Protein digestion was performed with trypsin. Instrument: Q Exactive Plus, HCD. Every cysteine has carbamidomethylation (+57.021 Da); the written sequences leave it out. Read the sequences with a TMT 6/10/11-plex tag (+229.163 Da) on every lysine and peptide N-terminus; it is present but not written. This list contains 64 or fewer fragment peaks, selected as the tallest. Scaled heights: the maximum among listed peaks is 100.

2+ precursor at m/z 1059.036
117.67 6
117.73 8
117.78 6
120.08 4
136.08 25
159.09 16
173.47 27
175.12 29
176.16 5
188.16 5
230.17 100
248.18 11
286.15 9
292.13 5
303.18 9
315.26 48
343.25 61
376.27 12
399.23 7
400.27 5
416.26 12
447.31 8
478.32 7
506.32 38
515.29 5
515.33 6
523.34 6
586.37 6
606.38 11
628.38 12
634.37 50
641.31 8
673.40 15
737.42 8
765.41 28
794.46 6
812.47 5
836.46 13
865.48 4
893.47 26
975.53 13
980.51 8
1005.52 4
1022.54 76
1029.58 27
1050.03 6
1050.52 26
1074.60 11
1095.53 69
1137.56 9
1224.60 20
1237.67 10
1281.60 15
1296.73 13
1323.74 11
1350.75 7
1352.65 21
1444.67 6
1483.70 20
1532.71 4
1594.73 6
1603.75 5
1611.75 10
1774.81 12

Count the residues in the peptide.
15 amino acid residues.

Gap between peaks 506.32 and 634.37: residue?
With a residue mass of 128.06, glutamine (Q) matches the gap of 128.05.

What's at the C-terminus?
The residue is arginine (R).

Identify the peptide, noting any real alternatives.
IYQMQSDWYSAVLQR (0.99)

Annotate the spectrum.
mz,ion
175.12,y1+
303.18,y2+
416.26,y3+
515.33,y4+
586.37,y5+
673.40,y6+
836.46,y7+
1022.54,y8+
1137.56,y9+
1224.60,y10+
1352.65,y11+
1483.70,y12+
1611.75,y13+
1774.81,y14+
343.25,b1+
506.32,b2+
634.37,b3+
765.41,b4+
893.47,b5+
980.51,b6+
1095.53,b7+
1281.60,b8+
1444.67,b9+
286.15,y2-NH3+
399.23,y3-NH3+
1005.52,y8-NH3+
1594.73,y13-NH3+
315.26,a1+
478.32,a2+
606.38,a3+
737.42,a4+
865.48,a5+
1050.03,precursor-H2O++
1050.52,precursor-NH3++
292.13,int. YQ
136.08,imm Y
159.09,imm W
230.17,whole tag

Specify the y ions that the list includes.
y1, y2, y3, y4, y5, y6, y7, y8, y9, y10, y11, y12, y13 and y14.

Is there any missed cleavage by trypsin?
Zero.

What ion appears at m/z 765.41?
What appears at m/z 765.41 is b4+, namely the first 4 residues (IYQM), charge 1+.